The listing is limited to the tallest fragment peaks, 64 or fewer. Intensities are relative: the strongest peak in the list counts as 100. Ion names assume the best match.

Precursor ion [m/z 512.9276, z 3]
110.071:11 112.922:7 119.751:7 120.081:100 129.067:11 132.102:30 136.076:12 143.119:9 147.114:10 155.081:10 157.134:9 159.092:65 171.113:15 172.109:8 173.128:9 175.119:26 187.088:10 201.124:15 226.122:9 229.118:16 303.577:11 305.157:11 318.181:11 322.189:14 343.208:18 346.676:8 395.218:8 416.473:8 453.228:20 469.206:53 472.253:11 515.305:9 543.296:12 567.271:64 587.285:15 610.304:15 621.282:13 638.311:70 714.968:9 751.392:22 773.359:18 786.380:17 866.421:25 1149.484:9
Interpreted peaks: 120.081 immonium F; 129.067 int. GA; 143.119 a2; 155.081 int. PG; 171.113 b2; 175.119 y1; 201.124 int. DL-CO; 229.118 int. DL; 305.157 y2-NH3; 318.181 b3; 322.189 y2; 453.228 y3; 469.206 int. PGAQD; 472.253 b5; 543.296 b6; 567.271 y4; 610.304 y11++; 621.282 y5-NH3; 638.311 y5; 751.392 y6; 786.380 b8; 866.421 y7
Rank 1: LGFPGAQDLANMFR (0.99)
Precursor mass error: +3.6 ppm
Protein match: NmrA-like family domain-containing protein 1 (NMRAL1, Q0VCN1)
Protein's organism: Bos taurus
Order taken from the database: L1-G2, P4-G5

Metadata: Species: Bos taurus. Protease: trypsin. Mass spectrometer used: Q Exactive HF.